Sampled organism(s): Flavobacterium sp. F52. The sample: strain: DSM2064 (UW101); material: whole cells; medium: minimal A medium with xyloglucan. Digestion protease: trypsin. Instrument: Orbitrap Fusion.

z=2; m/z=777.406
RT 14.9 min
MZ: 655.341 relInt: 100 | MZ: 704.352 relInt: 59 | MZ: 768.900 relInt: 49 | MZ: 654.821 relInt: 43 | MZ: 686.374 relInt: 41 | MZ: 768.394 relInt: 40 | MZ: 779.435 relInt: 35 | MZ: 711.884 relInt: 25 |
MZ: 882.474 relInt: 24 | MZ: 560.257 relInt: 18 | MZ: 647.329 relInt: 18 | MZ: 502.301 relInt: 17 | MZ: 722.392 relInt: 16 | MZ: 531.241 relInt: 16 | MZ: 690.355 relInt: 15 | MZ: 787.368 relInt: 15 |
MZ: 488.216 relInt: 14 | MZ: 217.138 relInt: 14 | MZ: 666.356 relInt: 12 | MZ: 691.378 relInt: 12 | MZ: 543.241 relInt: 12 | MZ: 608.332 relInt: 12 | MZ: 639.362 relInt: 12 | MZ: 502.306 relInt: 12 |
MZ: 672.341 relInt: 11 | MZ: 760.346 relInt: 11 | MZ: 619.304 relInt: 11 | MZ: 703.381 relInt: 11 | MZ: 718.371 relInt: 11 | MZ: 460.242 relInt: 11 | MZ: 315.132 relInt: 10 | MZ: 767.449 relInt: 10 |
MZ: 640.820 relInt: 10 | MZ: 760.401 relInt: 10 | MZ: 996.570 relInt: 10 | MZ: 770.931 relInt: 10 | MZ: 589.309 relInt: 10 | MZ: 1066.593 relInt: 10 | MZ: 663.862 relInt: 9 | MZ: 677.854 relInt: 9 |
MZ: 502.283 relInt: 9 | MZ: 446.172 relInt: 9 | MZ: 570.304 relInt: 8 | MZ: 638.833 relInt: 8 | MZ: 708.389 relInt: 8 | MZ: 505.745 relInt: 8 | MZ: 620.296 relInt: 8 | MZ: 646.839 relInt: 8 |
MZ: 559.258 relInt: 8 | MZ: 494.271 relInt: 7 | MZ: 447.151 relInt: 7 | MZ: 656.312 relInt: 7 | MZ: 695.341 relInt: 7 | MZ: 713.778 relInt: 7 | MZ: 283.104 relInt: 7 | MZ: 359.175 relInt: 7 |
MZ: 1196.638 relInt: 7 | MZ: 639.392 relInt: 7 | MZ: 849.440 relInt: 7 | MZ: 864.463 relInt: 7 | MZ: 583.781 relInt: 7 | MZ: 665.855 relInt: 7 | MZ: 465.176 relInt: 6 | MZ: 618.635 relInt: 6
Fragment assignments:
502.301: y5
639.362: y6 +H
767.449: y7 +K
882.474: y8 +D
1066.593: y10 +AL
655.341: y12(2+) +NE
711.884: y13(2+) +I
359.175: b3 +MIN
488.216: b4 +E
559.258: b5 +A
672.341: b6 +L
787.368: b7 +D
583.781: b10(2+) +KHN
619.304: b11(2+) +A
654.821: b12(2+) +A
704.352: b13(2+) +V
864.463: y8-18
589.309: y11-18(2+)
646.839: y12-17(2+)
703.381: y13-17(2+)
695.341: b13-18(2+)
217.138: a2
768.394: prec-18(2+)
768.900: prec-17(2+)
315.132: internal-NEA
494.271: internal-LDKH
Proposed peptide: MINEALDKHNAAVK (99%)
Formula: C66H112N20O21S
Explained intensity: 55%
Backbone bonds with an ion: 13 of 13
Precursor neutral mass: 1552.797 Da
Residues the ladder does not order: none